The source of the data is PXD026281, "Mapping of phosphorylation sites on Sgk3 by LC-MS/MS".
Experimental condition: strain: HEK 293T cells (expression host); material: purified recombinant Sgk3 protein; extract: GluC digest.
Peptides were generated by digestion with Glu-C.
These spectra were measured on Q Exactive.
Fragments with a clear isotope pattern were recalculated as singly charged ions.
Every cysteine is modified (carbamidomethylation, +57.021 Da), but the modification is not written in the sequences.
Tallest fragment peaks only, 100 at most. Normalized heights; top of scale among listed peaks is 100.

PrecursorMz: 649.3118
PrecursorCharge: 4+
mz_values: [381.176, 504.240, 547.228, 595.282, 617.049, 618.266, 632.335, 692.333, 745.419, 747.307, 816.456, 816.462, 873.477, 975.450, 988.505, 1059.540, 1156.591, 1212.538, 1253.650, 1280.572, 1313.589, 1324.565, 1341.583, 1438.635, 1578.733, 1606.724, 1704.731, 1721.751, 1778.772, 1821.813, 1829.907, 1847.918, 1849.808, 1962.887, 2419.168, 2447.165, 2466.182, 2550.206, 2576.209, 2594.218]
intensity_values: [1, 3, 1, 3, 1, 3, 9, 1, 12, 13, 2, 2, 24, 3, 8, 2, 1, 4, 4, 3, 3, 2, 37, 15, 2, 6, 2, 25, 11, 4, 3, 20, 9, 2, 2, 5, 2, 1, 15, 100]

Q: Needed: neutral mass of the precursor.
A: With 1.00728 as the proton mass, (m/z − 1.00728) × 4 = 2593.218 Da.

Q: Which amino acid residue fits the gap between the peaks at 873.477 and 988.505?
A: Spacing 115.028 -> aspartate (D), residue mass 115.027.

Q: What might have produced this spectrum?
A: RTECAEPPRDEPPADGALKRAEE - 0.99

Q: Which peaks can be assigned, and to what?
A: {"2594.218": "parent", "1341.583": "b11", "1721.751": "b15", "873.477": "y8", "1847.918": "y17", "1438.635": "b12", "747.307": "b6", "745.419": "y6", "1778.772": "b16", "632.335": "y5", "1849.808": "b17", "988.505": "y9", "1606.724": "b14", "2447.165": "b22", "1212.538": "b10", "1253.650": "y12", "1821.813": "a17", "618.266": "b5", "1313.589": "a11", "1829.907": "y17-H2O", "595.282": "internal PPRDE", "504.240": "y4", "1578.733": "a14", "1704.731": "b15-NH3", "816.456": "y7", "1059.540": "y10", "1324.565": "b11-NH3", "2419.168": "a22", "1962.887": "b18", "1156.591": "y11", "547.228": "b4", "692.333": "internal PPRDEP", "381.176": "internal PPAD"}

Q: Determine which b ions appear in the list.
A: b4, b5, b6, b10, b11, b12, b14, b15, b16, b17, b18 and b22.

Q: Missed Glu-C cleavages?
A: Number missed: 2, directly after E3 and E22.

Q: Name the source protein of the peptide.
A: Serine/threonine-protein phosphatase 5 (PPP5C, P53041), residues 8 to 30.

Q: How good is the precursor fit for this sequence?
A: Theoretical m/z = 649.3120, thus error = -0.4 ppm.